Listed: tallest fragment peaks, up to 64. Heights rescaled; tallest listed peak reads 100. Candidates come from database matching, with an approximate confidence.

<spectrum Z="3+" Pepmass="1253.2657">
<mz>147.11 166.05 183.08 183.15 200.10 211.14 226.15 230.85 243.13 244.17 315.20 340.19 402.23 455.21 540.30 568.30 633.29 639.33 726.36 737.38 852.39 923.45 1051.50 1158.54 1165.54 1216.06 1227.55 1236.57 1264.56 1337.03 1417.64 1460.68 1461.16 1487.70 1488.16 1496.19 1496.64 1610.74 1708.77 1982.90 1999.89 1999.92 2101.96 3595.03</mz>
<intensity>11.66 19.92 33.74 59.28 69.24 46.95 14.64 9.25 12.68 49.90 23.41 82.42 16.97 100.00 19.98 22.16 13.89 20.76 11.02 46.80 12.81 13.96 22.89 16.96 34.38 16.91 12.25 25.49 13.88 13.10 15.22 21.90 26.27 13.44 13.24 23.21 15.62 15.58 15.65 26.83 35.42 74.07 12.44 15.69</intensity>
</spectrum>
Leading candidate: AQPLEDLASFQELSQTPGHTEELANGAADSFTSAPK
Est. probability: 90%
Chemical formula: C162H249N43O60 | Intensity explained: 74% | From protein: Proliferation marker protein Ki-67 (MKI67, P46013) | Residues: 2912-2947 | Protein's organism: Homo sapiens | Measured neutral mass: 3756.775 Da | Stretches of unproven order: A1-Q2, P3-L7, S9-L13, S14-T16, P17-L23, G26-A27, A28-D29, S30-T32
Interpreted peaks:
  455.21 int(PLED)
  340.19 int(PLE)
  1999.92 y20
  200.10 b2
  183.15 int(PL-CO)
  244.17 y2
  211.14 int(PL)
  737.38 y7
  1165.54 y12
  183.08 b2-NH3
  1982.90 y20-NH3
  1236.57 y13
  315.20 y3
  1496.19 y29++
  1051.50 y11
  568.30 int(PLEDL)
  1460.68 y28++
  639.33 int(PLEDLA)
  402.23 y4
  1158.54 y23++
  226.15 y2-H2O
  923.45 y9
  1487.70 y29-NH3++
  243.13 int(LE)
  147.11 y1

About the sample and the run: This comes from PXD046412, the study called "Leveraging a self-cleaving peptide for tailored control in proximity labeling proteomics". Organism(s): Homo sapiens. Sample conditions: material: cells; extract: streptavidin pull-down of biotinylated proteins. Digestion: trypsin. Data acquired on Q Exactive HF. Peaks come from MaxQuant's processed lists, in which most multiply charged fragments are given as 1+.